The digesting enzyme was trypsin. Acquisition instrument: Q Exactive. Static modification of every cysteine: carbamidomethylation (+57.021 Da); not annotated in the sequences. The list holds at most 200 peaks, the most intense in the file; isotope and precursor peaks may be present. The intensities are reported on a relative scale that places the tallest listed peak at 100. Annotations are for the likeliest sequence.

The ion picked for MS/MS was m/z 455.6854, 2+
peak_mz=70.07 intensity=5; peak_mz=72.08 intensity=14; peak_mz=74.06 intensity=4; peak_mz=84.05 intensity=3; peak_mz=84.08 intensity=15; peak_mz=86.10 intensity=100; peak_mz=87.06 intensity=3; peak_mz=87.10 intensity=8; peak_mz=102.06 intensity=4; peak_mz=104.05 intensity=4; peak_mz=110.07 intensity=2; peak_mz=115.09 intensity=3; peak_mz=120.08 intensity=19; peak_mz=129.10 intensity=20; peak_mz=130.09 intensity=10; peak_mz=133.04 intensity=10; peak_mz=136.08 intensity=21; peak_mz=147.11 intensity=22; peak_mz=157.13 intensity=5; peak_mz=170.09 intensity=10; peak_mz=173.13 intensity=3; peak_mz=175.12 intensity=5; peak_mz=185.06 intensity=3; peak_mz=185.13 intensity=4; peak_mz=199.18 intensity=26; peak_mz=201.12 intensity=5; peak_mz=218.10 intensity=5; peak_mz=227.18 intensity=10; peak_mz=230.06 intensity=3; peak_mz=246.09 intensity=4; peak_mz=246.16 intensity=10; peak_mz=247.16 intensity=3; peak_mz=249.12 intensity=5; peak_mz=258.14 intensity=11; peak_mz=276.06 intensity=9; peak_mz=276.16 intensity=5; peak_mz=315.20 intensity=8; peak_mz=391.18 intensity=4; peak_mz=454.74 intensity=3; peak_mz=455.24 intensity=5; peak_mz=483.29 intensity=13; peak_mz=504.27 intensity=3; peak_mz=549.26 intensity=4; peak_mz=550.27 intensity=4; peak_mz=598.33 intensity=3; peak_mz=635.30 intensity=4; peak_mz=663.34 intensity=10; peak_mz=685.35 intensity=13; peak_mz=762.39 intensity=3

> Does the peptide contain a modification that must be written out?
No reportable modification.

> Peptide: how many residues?
Length: 7 residues.

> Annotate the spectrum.
84.05 Imm-E-H2O, 84.08 Imm-K-NH3, 86.10 Imm-L/I, 87.10 Imm-L/I+i, 102.06 Imm-E, 104.05 Imm-M, 129.10 y1-H2O, 130.09 y1-NH3, 133.04 a1, 147.11 y1, 258.14 y2-H2O, 276.06 b2, 276.16 y2, 391.18 y3, 504.27 y4

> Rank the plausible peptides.
CDMLDEK
Estimated confidence: almost certain

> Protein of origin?
Ras-related protein Rab-1 (Sec4, B7G9L9, Phaeodactylum tricornutum), residues 128 to 134 (not unique: other genes encoding it, 3).

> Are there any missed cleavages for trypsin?
No missed sites.

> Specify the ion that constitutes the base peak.
Ion Imm-L/I is the peak at m/z 86.10: the immonium ion of leucine or isoleucine.

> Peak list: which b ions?
b2.